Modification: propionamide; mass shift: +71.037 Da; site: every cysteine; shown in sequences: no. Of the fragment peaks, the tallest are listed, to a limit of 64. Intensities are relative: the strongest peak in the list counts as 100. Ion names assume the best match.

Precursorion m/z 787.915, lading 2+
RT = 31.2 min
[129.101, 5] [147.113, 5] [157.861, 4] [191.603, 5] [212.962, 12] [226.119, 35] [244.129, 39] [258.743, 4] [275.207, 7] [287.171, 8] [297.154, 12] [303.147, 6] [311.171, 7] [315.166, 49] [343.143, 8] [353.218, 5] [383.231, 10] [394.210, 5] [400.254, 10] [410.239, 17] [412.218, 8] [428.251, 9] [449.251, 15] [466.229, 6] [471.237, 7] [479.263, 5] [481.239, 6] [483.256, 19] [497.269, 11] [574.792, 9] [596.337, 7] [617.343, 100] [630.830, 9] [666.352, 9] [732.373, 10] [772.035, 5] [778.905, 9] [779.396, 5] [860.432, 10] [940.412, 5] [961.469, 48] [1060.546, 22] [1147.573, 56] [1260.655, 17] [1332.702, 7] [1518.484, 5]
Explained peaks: 147.113 y1+, 275.207 y2+, 449.251 y3+, 617.343 y5+, 732.373 y6+, 860.432 y7+, 961.469 y8+, 481.239 y8++, 1060.546 y9+, 1147.573 y10+, 1260.655 y11+, 630.830 y11++, 666.352 y12++, 244.129 b3+, 315.166 b4+, 428.251 b5+, 129.101 y1-H2O+, 226.119 b3-H2O+, 297.154 b4-H2O+, 410.239 b5-H2O+, 497.269 b6-H2O+, 596.337 b7-H2O+, 287.171 a4+, 400.254 a5+, 778.905 parent-H2O++, 779.396 parent-NH3++, 303.147 internal-CK, 343.143 internal-PAC, 471.237 internal-PACK
Candidate: GSVALSVTQDPACKK
Conf.: 0.99
Share of listed intensity explained: 82%
Backbone bonds with an ion: 11 of 14
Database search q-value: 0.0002
Species: Bos taurus
Precursor neutral mass: 1573.815 Da

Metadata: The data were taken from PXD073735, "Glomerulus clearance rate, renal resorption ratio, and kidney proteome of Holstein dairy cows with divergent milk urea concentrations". Species: Bos taurus. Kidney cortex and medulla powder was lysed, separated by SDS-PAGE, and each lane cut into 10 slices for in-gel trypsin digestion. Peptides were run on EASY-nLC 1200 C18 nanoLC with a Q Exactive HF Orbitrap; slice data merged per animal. Conditions of this sample: strain: German Holstein; material: kidney cortex and medulla; medium: total mixed ration, 15% crude protein. Digested with trypsin. Source instrument: Q Exactive HF.